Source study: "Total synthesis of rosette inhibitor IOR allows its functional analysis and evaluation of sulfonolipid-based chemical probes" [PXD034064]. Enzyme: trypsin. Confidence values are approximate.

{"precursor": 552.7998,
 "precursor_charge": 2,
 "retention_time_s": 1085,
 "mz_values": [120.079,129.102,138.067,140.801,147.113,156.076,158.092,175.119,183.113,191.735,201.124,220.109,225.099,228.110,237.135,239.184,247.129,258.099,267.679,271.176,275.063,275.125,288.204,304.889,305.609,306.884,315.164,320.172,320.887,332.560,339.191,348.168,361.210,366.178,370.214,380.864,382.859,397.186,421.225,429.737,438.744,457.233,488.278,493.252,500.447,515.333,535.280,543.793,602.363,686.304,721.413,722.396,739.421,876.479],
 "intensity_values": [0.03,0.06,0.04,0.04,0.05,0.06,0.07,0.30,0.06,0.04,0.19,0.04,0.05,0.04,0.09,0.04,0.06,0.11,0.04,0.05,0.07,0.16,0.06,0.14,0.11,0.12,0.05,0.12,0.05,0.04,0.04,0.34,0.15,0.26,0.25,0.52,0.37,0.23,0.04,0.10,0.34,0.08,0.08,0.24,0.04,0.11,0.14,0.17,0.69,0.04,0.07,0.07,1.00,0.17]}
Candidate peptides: {"EVHHSNLLR": "99%"}
Modified residues: none; Mass error: +1.3 ppm; Share of listed intensity explained: 63%; Bond coverage: 7 of 8; Protein: Guanylate cyclase (PTSG_05045, F2U9D1); Position in protein: 1394-1402; Taxon: Salpingoeca rosetta; Precursor neutral mass: 1103.585 Da; Order not shown by the fragments: N6-L7
Fragment annotation:
y1 175.12
y2 288.20
y4 515.33
y5 602.36
y6 739.42
y6(2+) 370.21
y7 876.48
y7(2+) 438.74
y8(2+) 488.28
b3 366.18
y1-NH3 158.09
y2-NH3 271.18
y6-H2O 721.41
y6-NH3 722.40
y6-H2O(2+) 361.21
y7-H2O(2+) 429.74
b3-H2O 348.17
b6-H2O 686.30
b8-NH3(2+) 457.23
a2 201.12
p-H2O(2+) 543.79
int(HS) 225.10
int(VH) 237.14
int(HH-CO) 247.13
int(HH) 275.13
int(SNL) 315.16